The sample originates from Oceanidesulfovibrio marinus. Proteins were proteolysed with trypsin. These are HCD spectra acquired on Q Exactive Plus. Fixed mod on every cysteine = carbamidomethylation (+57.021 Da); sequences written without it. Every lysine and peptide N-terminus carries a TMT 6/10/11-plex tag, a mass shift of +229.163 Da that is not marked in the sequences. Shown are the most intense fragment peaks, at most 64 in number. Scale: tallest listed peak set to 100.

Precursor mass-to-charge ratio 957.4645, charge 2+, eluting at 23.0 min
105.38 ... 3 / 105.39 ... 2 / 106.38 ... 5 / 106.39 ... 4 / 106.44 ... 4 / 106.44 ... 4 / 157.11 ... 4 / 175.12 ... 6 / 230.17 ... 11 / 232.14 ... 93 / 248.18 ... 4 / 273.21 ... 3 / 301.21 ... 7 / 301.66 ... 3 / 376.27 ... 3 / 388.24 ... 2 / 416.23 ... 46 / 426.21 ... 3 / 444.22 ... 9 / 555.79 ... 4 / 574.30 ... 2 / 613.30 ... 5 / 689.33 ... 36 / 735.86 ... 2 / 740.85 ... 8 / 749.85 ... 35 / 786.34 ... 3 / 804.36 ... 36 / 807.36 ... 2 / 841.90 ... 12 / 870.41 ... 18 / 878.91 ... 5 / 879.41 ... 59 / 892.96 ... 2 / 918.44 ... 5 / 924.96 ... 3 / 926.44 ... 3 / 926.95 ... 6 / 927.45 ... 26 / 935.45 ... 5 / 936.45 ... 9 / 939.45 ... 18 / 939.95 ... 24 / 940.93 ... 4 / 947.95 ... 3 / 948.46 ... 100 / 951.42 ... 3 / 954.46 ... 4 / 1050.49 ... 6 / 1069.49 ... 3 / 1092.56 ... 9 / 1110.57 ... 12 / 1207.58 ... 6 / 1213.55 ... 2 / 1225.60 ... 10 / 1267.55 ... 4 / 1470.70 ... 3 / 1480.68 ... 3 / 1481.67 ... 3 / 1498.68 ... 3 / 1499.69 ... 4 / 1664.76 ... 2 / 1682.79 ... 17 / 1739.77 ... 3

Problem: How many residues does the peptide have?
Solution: The peptide is 15 residues long.

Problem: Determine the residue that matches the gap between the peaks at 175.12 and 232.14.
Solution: The interval measures 57.02 and matches glycine (G), residue mass 57.02.

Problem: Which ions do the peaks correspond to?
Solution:
- y(1) +R, 175.12
- y(2) +G, 232.14
- y(4) +PD, 444.22
- y(9), 1110.57
- y(9)(2+), 555.79
- y(10) +D, 1225.60
- y(10)(2+), 613.30
- y(13) +GTD, 1498.68
- y(13)(2+), 749.85
- y(14)(2+) +D, 807.36
- b(1) +A, 301.21
- b(2) +D, 416.23
- b(4) +GT, 574.30
- b(5) +D, 689.33
- b(6) +D, 804.36
- b(7) +F, 951.42
- b(8) +V, 1050.49
- b(9) +Y, 1213.55
- b(11) +TR, 1470.70
- b(11)(2+), 735.86
- b(13) +PD, 1682.79
- b(13)(2+), 841.90
- b(14)(2+) +G, 870.41
- y(1)-18, 157.11
- y(4)-18, 426.21
- y(9)-18, 1092.56
- y(10)-18, 1207.58
- y(13)-18, 1480.68
- y(13)-17, 1481.67
- y(13)-18(2+), 740.85
- b(6)-18, 786.34
- b(13)-18, 1664.76
- a(1), 273.21
- a(2), 388.24
- prec-18(2+), 948.46
- intact tag, 230.17
- y(13) isotope, 1499.69

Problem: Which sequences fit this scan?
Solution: ADGTDDFVYTRPDGR, 99%

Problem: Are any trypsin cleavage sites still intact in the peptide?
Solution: There are none.

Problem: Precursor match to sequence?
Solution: That is an error of +1.4 ppm, since the calculated m/z is 957.4632.